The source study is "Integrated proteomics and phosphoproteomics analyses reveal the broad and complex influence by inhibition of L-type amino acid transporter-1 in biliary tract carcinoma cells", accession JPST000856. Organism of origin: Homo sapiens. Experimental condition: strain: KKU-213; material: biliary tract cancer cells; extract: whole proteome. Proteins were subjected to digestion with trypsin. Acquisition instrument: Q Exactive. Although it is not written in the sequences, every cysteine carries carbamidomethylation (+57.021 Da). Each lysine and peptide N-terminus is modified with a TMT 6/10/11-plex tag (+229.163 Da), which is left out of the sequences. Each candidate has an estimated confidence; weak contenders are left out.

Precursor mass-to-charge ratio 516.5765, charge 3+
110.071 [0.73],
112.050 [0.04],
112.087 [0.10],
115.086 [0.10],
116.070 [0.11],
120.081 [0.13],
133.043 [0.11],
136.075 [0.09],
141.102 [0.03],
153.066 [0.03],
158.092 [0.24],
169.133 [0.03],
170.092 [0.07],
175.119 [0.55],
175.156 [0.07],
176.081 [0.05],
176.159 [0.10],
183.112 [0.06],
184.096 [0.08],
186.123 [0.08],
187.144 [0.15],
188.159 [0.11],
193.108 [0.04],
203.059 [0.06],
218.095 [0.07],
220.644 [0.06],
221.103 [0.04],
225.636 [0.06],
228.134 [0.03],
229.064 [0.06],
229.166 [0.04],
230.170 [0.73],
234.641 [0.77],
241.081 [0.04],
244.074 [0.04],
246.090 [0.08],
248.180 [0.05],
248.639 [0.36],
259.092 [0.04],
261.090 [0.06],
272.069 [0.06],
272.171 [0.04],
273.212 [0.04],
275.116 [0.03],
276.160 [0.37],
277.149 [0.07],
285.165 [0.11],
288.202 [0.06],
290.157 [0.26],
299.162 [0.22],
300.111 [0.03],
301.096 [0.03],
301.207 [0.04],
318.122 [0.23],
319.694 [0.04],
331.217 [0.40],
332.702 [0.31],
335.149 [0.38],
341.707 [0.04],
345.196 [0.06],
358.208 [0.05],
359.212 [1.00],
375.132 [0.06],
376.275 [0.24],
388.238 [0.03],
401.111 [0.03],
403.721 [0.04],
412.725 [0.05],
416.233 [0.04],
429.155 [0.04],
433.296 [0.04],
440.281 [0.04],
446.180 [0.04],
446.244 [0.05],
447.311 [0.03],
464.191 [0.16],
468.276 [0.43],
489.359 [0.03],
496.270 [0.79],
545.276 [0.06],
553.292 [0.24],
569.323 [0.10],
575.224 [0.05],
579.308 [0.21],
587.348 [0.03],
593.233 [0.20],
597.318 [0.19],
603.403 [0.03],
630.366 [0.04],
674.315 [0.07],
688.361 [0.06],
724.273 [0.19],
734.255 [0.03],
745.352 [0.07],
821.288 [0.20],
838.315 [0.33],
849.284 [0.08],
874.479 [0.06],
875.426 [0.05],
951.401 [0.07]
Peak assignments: 175.119: y1 +R, 335.149: y2 +C, 464.191: y3 +E, 593.233: y4 +E, 724.273: y5 +M, 838.315: y6 +N, 951.401: y7 +I, 359.212: b1 +E, 496.270: b2 +H, 248.639: b2^2, 597.318: b3 +T, 299.162: b3^2, 412.725: b5^2 +IN, 158.092: y1-17, 318.122: y2-17, 446.180: y3-18, 575.224: y4-18, 821.288: y6-17, 579.308: b3-18, 290.157: b3-18^2, 403.721: b5-18^2, 331.217: a1, 468.276: a2, 569.323: a3, 218.095: int. NM-28, 228.134: int. IN, 241.081: int. EE-18, 246.090: int. NM, 259.092: int. EE, 261.090: int. ME, 375.132: int. NME, 110.071: imm(H), 112.087: imm(R-17), 133.043: imm(C(cam)), 230.170: whole tag
Call: EHTINMEECR
Reliability: 99%
Runners-up: none
Mods: only the fixed ones
Precursor error: +0.4 ppm
Intensity explained: 62%
Protein match: Interferon-induced 35 kDa protein (IFI35, P80217)
Position in protein: 99-108
Precursor neutral mass: 1546.708 Da